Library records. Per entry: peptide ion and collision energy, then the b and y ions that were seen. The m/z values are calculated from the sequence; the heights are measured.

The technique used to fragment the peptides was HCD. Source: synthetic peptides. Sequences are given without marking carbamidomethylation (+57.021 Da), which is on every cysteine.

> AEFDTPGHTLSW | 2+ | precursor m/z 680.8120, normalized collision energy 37
201.087 [100%] [b(2)]
292.129 [60%] [y(2)]
797.394 [50%] [y(7)]
205.097 [49%] [y(1)]
643.320 [14%] [y(5)]
898.442 [13%] [y(8)]
956.411 [9%] [b(9)]
700.341 [7%] [y(6)]
348.155 [6%] [b(3)]
564.230 [5%] [b(5)]
855.363 [4%] [b(8)]
1160.537 [4%] [y(10)]
1013.469 [4%] [y(9)]
463.182 [4%] [b(4)]
399.201 [2%] [y(7)²⁺]
1069.495 [2%] [b(10)]
1156.527 [1%] [b(11)]

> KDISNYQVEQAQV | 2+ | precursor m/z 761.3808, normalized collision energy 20
702.841 [100%] [b(12)²⁺]
1276.617 [98%] [b(11)]
948.479 [96%] [b(8)]
638.812 [72%] [b(11)²⁺]
246.145 [67%] [y(2)]
1205.580 [63%] [b(10)]
1077.521 [56%] [b(9)]
603.293 [41%] [b(10)²⁺]
721.352 [37%] [b(6)]
849.410 [37%] [b(7)]
317.182 [34%] [y(3)]
574.283 [33%] [y(5)]
1078.516 [27%] [y(9)]
445.241 [24%] [y(4)]
673.352 [17%] [y(6)]
357.213 [16%] [b(3)]
558.288 [14%] [b(5)]
539.264 [14%] [b(9)²⁺]
801.410 [13%] [y(7)]
964.473 [11%] [y(8)]
444.245 [8%] [b(4)]
244.129 [6%] [b(2)]
1165.548 [5%] [y(10)]
1404.675 [5%] [b(12)]
474.743 [4%] [b(8)²⁺]

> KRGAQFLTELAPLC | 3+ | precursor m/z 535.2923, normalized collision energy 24
608.346 [100%] [b(11)²⁺]
179.048 [98%] [y(1)]
713.414 [74%] [b(13)²⁺]
389.185 [59%] [y(3)]
656.872 [26%] [b(12)²⁺]
572.827 [18%] [b(10)²⁺]
292.133 [8%] [y(2)]
516.285 [8%] [b(9)²⁺]
460.222 [3%] [y(4)]
401.240 [2%] [b(7)²⁺]
1215.684 [2%] [b(11)]
801.473 [2%] [b(7)]
451.764 [1%] [b(8)²⁺]
688.389 [1%] [b(6)]
541.320 [1%] [b(5)]
1031.563 [1%] [b(9)]
1144.647 [1%] [b(10)]
902.521 [1%] [b(8)]
344.698 [1%] [b(6)²⁺]
803.397 [1%] [y(7)]
702.349 [1%] [y(6)]
413.262 [1%] [b(4)]
285.203 [1%] [b(2)]

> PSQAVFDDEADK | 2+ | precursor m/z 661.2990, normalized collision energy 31
839.342 [100%] [y(7)]
384.188 [73%] [b(4)]
1009.447 [67%] [y(9)]
938.410 [61%] [y(8)]
1224.538 [49%] [y(11)]
313.151 [47%] [b(3)]
185.092 [39%] [b(2)]
692.273 [33%] [y(6)]
577.246 [28%] [y(5)]
483.256 [25%] [b(5)]
333.177 [23%] [y(3)]
462.219 [22%] [y(4)]
262.140 [22%] [y(2)]
147.113 [18%] [y(1)]
1137.506 [18%] [y(10)]
630.325 [7%] [b(6)]
860.378 [4%] [b(8)]
745.352 [3%] [b(7)]
569.257 [3%] [y(10)²⁺]
1175.485 [3%] [b(11)]
420.175 [2%] [y(7)²⁺]